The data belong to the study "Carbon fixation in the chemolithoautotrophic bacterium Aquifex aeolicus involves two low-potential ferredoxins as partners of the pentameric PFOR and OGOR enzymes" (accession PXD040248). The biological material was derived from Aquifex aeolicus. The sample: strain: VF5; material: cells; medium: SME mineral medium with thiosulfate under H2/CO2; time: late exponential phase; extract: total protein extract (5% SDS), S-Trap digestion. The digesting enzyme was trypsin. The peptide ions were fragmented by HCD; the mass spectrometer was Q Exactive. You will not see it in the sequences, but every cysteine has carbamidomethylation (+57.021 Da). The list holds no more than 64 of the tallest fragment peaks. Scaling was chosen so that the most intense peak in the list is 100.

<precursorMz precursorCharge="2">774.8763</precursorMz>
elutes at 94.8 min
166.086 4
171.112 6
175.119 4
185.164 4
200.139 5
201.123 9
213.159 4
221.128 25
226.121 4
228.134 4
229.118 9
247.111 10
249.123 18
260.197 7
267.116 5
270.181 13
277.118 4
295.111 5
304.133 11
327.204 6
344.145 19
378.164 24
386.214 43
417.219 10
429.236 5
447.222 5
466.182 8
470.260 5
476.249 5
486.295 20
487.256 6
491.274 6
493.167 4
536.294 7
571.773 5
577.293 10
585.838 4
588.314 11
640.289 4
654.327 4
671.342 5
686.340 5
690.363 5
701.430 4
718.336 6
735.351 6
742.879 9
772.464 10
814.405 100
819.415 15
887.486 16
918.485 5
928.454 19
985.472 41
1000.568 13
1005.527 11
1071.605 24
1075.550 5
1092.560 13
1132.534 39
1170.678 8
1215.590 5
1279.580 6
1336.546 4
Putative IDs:
1) IGVM(ox)FGNPETTPGGR (99%)
PTMs: oxidation on M4
Error: -1.4 ppm
Explained intensity: 48%
Bond coverage: 11 of 14
Species: Aquifex aeolicus
Order not fixed by the main ion series: P8-E9, P12-G14
Assigned peaks:
- y(1), 175.119
- y(4), 386.214
- y(5), 487.256
- y(6), 588.314
- y(8), 814.405
- y(9), 928.454
- y(10), 985.472
- y(11), 1132.534
- y(12), 1279.580
- y(12)^2, 640.289
- y(14)^2, 718.336
- b(2), 171.112
- b(3), 270.181
- b(4), 417.219
- b(7), 735.351
- y(14)-CH4SO^2, 686.340
- prec-CH4SO^2, 742.879
- int(VM(ox)), 247.111
- int(M(ox)F-CO), 267.116
- int(M(ox)F), 295.111
- int(GVM(ox)), 304.133